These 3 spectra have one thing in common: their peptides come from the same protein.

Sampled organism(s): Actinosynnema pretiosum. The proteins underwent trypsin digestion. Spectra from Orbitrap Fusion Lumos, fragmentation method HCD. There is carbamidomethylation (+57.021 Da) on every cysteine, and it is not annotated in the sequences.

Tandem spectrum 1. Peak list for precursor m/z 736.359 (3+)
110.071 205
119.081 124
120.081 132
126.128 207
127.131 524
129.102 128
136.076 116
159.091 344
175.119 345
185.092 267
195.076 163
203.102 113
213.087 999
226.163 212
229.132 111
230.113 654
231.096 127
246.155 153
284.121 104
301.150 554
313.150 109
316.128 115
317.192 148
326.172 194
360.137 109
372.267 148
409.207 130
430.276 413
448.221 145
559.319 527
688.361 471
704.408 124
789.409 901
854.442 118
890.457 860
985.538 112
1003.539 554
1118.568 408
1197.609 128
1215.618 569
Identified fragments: 213.087 is b2-NH3+; 789.409 is y7+; 890.457 is y8+; 230.113 is b2+; 1215.618 is y11+; 301.150 is b3+; 1003.539 is y9+; 559.319 is y5+; 688.361 is y6+; 430.276 is y4+; 1118.568 is y10+; 175.119 is y1+; 159.091 is imm. W; 185.092 is TT-H2O internal; 326.172 is PDL internal; 246.155 is y2+; 317.192 is y3+; 448.221 is b4+; 120.081 is imm. F; 1197.609 is y11-H2O+; 231.096 is ET internal; 316.128 is WE internal; 203.102 is TT internal; 985.538 is y9-H2O+; 229.132 is y2-NH3+; 360.137 is TEE internal; 284.121 is b3-NH3+
Peptide call: TQAFWETGAPDLTTEELAAR, probability 99%

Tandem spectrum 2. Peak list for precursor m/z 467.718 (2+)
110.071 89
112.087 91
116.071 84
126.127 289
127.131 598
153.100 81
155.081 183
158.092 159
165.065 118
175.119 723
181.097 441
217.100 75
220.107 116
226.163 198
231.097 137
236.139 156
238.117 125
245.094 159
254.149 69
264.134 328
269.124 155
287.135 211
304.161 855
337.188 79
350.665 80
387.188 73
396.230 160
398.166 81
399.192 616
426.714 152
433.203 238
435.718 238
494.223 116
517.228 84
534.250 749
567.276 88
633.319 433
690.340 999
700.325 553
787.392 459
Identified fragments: 690.340 is y6+; 304.161 is y2+; 534.250 is y4+; 175.119 is y1+; 787.392 is y7+; 181.097 is b2-CH4SO+; 633.319 is y5+; 435.718 is p-CH4SO++; 433.203 is y3+; 287.135 is y2-NH3+; 155.081 is PG internal; 245.094 is b2+; 158.092 is y1-NH3+; 231.097 is TE internal; 238.117 is b3-CH4SO+; 112.087 is imm. R-NH3; 567.276 is b6-CH4SO+; 517.228 is y4-NH3+; 337.188 is b4-CH4SO+; 217.100 is a2+; 387.188 is GVTE internal; 254.149 is PGV internal
Peptide call: M(ox)PGVTEER, probability 99%

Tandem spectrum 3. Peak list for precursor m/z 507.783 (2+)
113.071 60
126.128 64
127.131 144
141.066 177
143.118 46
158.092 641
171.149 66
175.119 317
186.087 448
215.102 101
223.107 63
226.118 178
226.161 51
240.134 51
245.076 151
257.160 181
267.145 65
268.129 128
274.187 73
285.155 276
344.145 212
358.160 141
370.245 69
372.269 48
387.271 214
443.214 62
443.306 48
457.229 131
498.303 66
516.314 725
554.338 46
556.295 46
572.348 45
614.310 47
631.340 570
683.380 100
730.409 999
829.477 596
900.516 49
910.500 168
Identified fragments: 730.409 is y6+; 516.314 is y4+; 158.092 is a2+; 829.477 is y7+; 631.340 is y5+; 186.087 is b2+; 175.119 is y1+; 285.155 is b3+; 387.271 is y3+; 344.145 is VDE internal; 257.160 is a3+; 245.076 is DE internal; 358.160 is DEL internal; 457.229 is VDEL internal; 268.129 is b3-NH3+; 215.102 is VD internal; 274.187 is y2+; 370.245 is y3-NH3+; 498.303 is y4-H2O+; 267.145 is b3-H2O+; 443.214 is VVDE internal; 900.516 is y8+; 614.310 is y5-NH3+
Peptide call: NAVVDELVR, probability 99%

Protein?
DegT/DnrJ/EryC1/StrS family aminotransferase (mbcE, B5A9Q6).

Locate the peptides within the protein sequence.
MPGVTEER (297-304), NAVVDELVR (306-314), TQAFWETGAPDLTTEELAAR (329-348).

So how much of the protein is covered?
Coverage by residue: 37 of 388 (10%).